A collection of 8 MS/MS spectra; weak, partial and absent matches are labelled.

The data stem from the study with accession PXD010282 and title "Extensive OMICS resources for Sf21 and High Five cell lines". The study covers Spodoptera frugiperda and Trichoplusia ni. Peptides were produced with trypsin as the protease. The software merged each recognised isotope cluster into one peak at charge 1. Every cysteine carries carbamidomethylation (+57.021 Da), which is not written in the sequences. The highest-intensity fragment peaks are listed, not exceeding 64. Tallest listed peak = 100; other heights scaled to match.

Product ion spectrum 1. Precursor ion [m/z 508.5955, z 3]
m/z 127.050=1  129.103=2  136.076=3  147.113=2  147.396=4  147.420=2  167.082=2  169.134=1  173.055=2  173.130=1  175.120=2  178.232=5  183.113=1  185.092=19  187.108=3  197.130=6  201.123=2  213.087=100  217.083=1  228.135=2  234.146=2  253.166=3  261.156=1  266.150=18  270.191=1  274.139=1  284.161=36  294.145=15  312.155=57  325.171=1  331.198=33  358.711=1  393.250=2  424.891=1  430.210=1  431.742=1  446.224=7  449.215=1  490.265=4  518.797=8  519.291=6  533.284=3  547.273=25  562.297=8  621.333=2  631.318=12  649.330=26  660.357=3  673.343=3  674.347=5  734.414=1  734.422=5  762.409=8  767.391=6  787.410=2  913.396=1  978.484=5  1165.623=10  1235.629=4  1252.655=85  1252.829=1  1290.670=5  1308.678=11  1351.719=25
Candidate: GDVSEIRPHPNFR [99%]
Calculated mass: 1522.7641 Da
Precursor error: +0.4 ppm
Explained intensity: 23%
Bond coverage: 7 of 12
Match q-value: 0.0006
Protein: Midasin (LOC113494871, A0A7E5VLK3)
Interpreted peaks:
b2: 173.055
y1: 175.120
y8++: 518.797
y4: 533.284
y6: 767.391
y9: 1165.623
y10-NH3: 1235.629
y10: 1252.655
y11: 1351.719

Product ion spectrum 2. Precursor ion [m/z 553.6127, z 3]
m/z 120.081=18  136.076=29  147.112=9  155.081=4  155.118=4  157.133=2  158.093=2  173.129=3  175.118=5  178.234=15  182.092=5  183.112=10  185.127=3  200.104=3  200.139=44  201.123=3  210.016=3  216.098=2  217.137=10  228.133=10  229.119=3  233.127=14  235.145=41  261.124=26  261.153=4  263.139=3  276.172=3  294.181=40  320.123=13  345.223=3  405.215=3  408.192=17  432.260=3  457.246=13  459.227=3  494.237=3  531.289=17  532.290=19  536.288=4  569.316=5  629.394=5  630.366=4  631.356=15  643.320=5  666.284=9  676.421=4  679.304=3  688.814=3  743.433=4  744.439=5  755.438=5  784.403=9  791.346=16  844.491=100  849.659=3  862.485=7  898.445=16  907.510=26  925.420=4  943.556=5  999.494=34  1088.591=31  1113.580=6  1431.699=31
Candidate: NIFGDITNTNHSGIR [99%]
Calculated mass: 1657.8172 Da
Precursor error: -0.6 ppm
Explained intensity: 25%
Bond coverage: 8 of 14
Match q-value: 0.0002
Protein: Uncharacterized protein LOC113502876 (LOC113502876, A0A7E5WI94)
Interpreted peaks:
immonium F: 120.081
y1-NH3: 158.093
y1: 175.118
a2: 200.139
b2: 228.133
internal-FGD: 320.123
y3: 345.223
y4: 432.260
y5: 569.316
y7: 784.403
y8: 898.445
y9: 999.494
y13: 1431.699

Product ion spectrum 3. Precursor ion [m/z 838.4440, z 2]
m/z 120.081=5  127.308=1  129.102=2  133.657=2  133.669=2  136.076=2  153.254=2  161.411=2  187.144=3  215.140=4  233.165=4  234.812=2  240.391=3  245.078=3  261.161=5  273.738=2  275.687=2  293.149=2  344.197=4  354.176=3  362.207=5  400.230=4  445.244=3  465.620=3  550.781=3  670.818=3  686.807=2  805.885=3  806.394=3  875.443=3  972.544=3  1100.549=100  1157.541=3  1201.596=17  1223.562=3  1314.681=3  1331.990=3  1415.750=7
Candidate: FLTLTPQQFAEGPAR [90%]
Calculated mass: 1674.8730 Da
Precursor error: +0.3 ppm
Explained intensity: 72%
Bond coverage: 6 of 14
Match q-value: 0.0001
Interpreted peaks:
immonium F: 120.081
internal-LT-CO: 187.144
internal-LT: 215.140
a2: 233.165
b2: 261.161
b3-H2O: 344.197
internal-PQQ: 354.176
b3: 362.207
y4: 400.230
y10++: 550.781
y8: 875.443
y10: 1100.549
y11: 1201.596
y12: 1314.681

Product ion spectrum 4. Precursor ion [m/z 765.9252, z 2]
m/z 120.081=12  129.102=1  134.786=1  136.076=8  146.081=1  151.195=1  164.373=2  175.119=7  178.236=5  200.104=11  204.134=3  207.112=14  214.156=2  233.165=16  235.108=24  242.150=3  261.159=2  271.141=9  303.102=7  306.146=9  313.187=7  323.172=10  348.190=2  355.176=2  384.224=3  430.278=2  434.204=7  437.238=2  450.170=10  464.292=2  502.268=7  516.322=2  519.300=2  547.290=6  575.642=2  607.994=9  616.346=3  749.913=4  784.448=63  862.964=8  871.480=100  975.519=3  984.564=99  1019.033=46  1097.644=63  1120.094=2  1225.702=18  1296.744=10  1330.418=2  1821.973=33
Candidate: YAAQLLSPAWLAAR [99%]
Calculated mass: 1529.8354 Da
Precursor error: +0.3 ppm
Explained intensity: 70%
Bond coverage: 8 of 13
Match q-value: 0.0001
Protein: RuvB-like helicase (LOC113495045, A0A7E5VM91)
Interpreted peaks:
immonium Y: 136.076
y1: 175.119
internal-AQ: 200.104
a2: 207.112
internal-QL-CO: 214.156
b2: 235.108
internal-QL: 242.150
internal-AAQ: 271.141
b3: 306.146
internal-AQL: 313.187
internal-PAW: 355.176
internal-AAQL: 384.224
y4: 430.278
b4: 434.204
b5: 547.290
y7: 784.448
y8: 871.480
y9: 984.564
y10: 1097.644
y11: 1225.702
y12: 1296.744

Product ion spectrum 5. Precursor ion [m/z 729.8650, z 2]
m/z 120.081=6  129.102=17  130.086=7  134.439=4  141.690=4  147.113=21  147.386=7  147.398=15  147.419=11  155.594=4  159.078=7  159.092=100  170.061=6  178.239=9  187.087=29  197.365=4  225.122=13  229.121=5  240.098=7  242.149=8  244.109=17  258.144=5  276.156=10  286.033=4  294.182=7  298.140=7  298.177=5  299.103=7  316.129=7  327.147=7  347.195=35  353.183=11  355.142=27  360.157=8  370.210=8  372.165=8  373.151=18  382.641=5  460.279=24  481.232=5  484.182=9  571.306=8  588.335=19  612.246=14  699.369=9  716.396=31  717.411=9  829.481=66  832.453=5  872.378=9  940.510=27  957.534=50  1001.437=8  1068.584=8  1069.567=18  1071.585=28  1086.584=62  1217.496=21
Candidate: EGWEQLQQLAEK [99%]
Calculated mass: 1457.7151 Da
Precursor error: +0.3 ppm
Explained intensity: 69%
Bond coverage: 9 of 11
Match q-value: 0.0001
Protein: Spectrin beta chain, non-erythrocytic 1 isoform X1 (LOC113507246, A0A7E5WZP3)
Interpreted peaks:
y1-H2O: 129.102
y1-NH3: 130.086
y1: 147.113
a2: 159.078
immonium W: 159.092
internal-QL: 242.149
internal-GW: 244.109
y2-H2O: 258.144
y2: 276.156
internal-WE: 316.129
y3: 347.195
b3-H2O: 355.142
internal-QLQ: 370.210
b3: 373.151
y4: 460.279
b4-H2O: 484.182
y5-NH3: 571.306
y5: 588.335
b5-H2O: 612.246
y6-NH3: 699.369
y6: 716.396
y7: 829.481
y8-NH3: 940.510
y8: 957.534
y9-H2O: 1068.584
y9-NH3: 1069.567
y9: 1086.584

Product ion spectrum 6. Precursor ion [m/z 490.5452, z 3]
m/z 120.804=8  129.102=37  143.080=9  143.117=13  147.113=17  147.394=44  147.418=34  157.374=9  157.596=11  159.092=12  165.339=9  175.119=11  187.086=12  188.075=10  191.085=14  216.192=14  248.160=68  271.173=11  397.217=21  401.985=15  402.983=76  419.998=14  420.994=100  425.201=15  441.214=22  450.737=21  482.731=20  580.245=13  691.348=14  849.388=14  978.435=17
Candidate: M(ox)ASWEAGDKDDTK [90%]
Calculated mass: 1468.6140 Da
Precursor error: -0.2 ppm
Explained intensity: 28%
Bond coverage: 4 of 12
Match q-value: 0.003
Interpreted peaks:
y1-H2O: 129.102
y1: 147.113
immonium W: 159.092
a2: 191.085
y2: 248.160
y8++: 425.201
y8: 849.388
y9: 978.435

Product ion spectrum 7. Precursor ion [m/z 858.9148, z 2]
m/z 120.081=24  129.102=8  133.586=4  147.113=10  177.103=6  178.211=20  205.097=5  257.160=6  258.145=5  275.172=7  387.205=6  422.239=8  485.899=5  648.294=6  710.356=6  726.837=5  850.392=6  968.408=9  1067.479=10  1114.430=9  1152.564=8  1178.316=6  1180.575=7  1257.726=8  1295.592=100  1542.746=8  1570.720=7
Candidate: GFGEERYEVLDFQK [99%]
Calculated mass: 1715.8155 Da
Precursor error: -0.3 ppm
Explained intensity: 75%
Bond coverage: 7 of 13
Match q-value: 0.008
Protein: Thymidylate kinase (LOC113492125, A0A7E5VAC6)
Interpreted peaks:
immonium F: 120.081
y1-H2O: 129.102
y1: 147.113
a2: 177.103
b2: 205.097
y2-H2O: 257.160
y2-NH3: 258.145
y2: 275.172
y3: 422.239
b11++: 648.294
precursor-NH3++: 850.392
b8: 968.408
b9: 1067.479
a10: 1152.564
b10: 1180.575
b11: 1295.592
b13: 1570.720

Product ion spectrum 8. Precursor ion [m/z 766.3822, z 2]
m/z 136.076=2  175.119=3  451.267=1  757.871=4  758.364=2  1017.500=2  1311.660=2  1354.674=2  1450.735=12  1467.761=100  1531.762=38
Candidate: RM(ox)AYTEAIEYLR [60%] or anything else [40%]
Interpreted peaks:
immonium Y: 136.076
y1: 175.119
y3: 451.267
precursor-NH3++: 757.871
b9-CH4SO: 1017.500
y11-CH4SO: 1311.660
precursor: 1531.762